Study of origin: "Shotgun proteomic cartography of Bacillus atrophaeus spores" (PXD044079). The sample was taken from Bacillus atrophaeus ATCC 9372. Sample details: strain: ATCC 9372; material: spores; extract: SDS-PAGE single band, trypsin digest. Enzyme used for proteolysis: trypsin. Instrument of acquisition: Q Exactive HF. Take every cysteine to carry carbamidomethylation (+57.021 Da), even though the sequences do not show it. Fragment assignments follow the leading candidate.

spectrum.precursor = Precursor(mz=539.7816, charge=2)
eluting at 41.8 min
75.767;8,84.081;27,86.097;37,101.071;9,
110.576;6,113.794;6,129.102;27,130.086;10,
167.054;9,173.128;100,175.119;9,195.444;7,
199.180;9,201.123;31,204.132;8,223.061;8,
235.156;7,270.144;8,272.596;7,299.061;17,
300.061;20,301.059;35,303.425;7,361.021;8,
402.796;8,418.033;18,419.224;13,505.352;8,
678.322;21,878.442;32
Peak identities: 204.132 [y2 +GK], 419.224 [y4 +TN], 678.322 [y6 +MQ], 878.442 [y8 +SI], 201.123 [b2 +TV], 129.102 [y1-18], 130.086 [y1-17], 270.144 [b3-18], 173.128 [a2], 84.081 [imm. K-17], 86.097 [imm. L/I], 101.071 [imm. Q]
Candidate sequences:
1. TVSIMQTNGK, probability 90%
Molecular formula: C44H79N13O16S | Theoretical neutral mass: 1077.5488 Da | Precursor error: -0.2 ppm | Source protein: Ferrichrome ABC transporter ferrichrome-binding lipoprotein (BATR1942_14595, A0ABM5M103) | Organism: Bacillus atrophaeus | Order taken from the database: T1-V2, S3-I4, M5-Q6, T7-N8, G9-K10